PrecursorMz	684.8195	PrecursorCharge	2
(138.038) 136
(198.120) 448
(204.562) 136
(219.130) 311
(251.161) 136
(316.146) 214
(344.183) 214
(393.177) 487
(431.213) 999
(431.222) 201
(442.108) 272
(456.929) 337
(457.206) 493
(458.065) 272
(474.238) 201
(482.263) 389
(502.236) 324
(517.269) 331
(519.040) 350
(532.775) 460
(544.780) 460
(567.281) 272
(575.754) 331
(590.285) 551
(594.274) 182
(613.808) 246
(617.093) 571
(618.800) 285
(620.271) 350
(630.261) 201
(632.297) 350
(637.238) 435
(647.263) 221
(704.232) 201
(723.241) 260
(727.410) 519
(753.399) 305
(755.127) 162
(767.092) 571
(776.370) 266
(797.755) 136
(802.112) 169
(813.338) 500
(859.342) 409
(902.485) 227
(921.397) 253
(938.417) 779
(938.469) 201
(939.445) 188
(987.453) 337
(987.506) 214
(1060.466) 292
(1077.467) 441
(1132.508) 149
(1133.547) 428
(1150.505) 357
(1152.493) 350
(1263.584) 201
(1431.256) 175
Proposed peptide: YKPQEEYPDLS
Reliability: 99%
Alternatives: none close
Formula: C62H89N13O22
Calculated monoisotopic mass: 1367.6245 Da
Error: -0.0 ppm
Share of listed intensity explained: 27%
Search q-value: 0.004
Matched peaks:
(138.038) 136 ?
(198.120) 448 ?
(204.562) 136 ?
(219.130) 311 y2
(251.161) 136 ?
(316.146) 214 y3-H2O
(344.183) 214 ?
(393.177) 487 ?
(431.213) 999 y4
(431.222) 201 ?
(442.108) 272 ?
(456.929) 337 ?
(457.206) 493 ?
(458.065) 272 ?
(474.238) 201 ?
(482.263) 389 ?
(502.236) 324 ?
(517.269) 331 b4
(519.040) 350 ?
(532.775) 460 ?
(544.780) 460 ?
(567.281) 272 ?
(575.754) 331 b9(2+)
(590.285) 551 ?
(594.274) 182 y5
(613.808) 246 ?
(617.093) 571 ?
(618.800) 285 ?
(620.271) 350 ?
(630.261) 201 ?
(632.297) 350 b10(2+)
(637.238) 435 ?
(647.263) 221 PQEEY internal
(704.232) 201 ?
(723.241) 260 ?
(727.410) 519 ?
(753.399) 305 ?
(755.127) 162 ?
(767.092) 571 ?
(776.370) 266 ?
(797.755) 136 ?
(802.112) 169 ?
(813.338) 500 ?
(859.342) 409 ?
(902.485) 227 ?
(921.397) 253 b7-NH3
(938.417) 779 b7
(938.469) 201 ?
(939.445) 188 ?
(987.453) 337 ?
(987.506) 214 ?
(1060.466) 292 ?
(1077.467) 441 y9
(1132.508) 149 b9-H2O
(1133.547) 428 ?
(1150.505) 357 b9
(1152.493) 350 ?
(1263.584) 201 b10
(1431.256) 175 ?

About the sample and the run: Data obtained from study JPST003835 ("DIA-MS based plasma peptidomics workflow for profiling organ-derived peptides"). Biological source: Mus musculus. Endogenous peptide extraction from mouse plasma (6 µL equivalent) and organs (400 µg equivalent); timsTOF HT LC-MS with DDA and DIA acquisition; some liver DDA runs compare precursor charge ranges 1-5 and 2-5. The sample: material: muscle; extract: endogenous peptide extract. Which protease was used? None; the peptides were measured undigested. Which instrument? timsTOF HT.